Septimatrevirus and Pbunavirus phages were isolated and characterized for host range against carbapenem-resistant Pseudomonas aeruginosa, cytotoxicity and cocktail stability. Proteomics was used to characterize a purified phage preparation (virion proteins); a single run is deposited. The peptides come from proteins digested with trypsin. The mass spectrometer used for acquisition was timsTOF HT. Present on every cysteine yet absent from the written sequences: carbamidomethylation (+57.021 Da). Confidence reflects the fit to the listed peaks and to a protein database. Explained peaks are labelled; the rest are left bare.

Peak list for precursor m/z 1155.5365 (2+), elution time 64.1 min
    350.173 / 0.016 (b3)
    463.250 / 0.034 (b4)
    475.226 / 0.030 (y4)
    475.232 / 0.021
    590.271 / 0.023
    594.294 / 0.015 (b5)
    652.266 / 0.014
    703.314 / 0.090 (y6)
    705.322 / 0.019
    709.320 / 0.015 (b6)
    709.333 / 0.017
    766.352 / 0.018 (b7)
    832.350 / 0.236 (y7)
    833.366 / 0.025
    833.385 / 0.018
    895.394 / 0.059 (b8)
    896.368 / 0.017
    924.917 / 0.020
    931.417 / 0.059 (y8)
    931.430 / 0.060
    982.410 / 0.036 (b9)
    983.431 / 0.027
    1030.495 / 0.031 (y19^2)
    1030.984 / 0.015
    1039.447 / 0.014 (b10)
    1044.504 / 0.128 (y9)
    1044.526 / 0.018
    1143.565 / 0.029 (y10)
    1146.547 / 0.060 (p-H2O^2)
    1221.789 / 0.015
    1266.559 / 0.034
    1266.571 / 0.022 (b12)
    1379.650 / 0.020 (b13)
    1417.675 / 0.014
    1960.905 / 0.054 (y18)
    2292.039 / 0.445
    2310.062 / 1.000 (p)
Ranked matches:
#1 SYVLMDGESGQVLVENNGDQR, probability 99%
Molecular formula: C95H152N28O37S
Mass error: -0.4 ppm
Matched intensity: 71%
Cleavages seen: 15 of 20
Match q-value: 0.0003